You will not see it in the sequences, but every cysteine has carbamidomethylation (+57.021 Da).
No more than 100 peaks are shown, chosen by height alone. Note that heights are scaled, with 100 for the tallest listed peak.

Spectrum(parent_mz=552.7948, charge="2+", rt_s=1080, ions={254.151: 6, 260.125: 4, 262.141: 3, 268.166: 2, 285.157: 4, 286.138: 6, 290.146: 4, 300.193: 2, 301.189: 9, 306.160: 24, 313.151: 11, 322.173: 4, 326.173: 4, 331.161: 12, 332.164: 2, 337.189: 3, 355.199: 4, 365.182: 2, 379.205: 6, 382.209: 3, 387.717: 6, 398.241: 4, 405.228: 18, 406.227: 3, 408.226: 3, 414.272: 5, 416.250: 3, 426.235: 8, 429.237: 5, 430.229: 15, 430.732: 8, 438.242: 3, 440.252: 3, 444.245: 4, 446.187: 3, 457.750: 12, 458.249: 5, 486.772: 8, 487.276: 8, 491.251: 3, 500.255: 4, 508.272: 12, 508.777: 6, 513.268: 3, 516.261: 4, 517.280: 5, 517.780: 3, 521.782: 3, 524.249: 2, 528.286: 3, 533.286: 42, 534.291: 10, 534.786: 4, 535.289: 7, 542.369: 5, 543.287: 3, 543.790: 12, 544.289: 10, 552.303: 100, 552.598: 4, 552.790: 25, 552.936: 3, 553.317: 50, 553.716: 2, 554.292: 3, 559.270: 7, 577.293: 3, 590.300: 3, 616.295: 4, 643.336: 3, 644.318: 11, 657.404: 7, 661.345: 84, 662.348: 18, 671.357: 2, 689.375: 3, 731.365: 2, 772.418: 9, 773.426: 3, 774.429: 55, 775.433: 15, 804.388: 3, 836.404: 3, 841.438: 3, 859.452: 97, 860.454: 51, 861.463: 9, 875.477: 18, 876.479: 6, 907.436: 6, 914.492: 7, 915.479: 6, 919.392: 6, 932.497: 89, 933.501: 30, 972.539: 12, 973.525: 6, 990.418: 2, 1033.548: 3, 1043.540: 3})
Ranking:
1) ATGTLQQVMR (99%)
Modified residues: none
Error: -0.6 ppm
Explained intensity: 49%
Cleavages seen: 8 of 9
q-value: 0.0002
Source protein: Uncharacterized protein (MXAN_2454, Q1D9J9)
Taxon: Myxococcus xanthus
Annotation: 306.16 [y2], 405.23 [y3], 533.29 [y4], 661.35 [y5], 774.43 [y6], 387.72 [y6(2+)], 875.48 [y7], 438.24 [y7(2+)], 932.50 [y8], 1033.55 [y9], 517.28 [y9(2+)], 331.16 [b4], 444.25 [b5], 516.26 [y4-17], 644.32 [y5-17], 379.21 [y6-17(2+)], 429.24 [y7-18(2+)], 914.49 [y8-18], 915.48 [y8-17], 457.75 [y8-18(2+)], 508.27 [y9-18(2+)], 313.15 [b4-18], 426.24 [b5-18], 416.25 [a5], 543.79 [precursor-18(2+)], 260.13 [int(TGT)], 332.16 [b4 isotope], 406.23 [y3 isotope], 458.25 [y8-18(2+) isotope], 508.78 [y9-18(2+) isotope], 517.78 [y9(2+) isotope], 534.29 [y4 isotope], 544.29 [precursor-18(2+) isotope], 662.35 [y5 isotope], 775.43 [y6 isotope], 876.48 [y7 isotope], 933.50 [y8 isotope]

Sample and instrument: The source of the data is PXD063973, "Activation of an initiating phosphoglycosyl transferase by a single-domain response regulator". Organism(s): Myxococcus xanthus DK 1622. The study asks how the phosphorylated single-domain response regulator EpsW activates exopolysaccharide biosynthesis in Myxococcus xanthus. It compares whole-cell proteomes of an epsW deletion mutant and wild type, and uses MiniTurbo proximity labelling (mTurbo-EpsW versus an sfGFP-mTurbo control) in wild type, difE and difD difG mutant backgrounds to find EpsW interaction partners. Experimental condition: strain: DK1622 background; material: cells. Enzyme: trypsin. Setup: Orbitrap Exploris 480, HCD.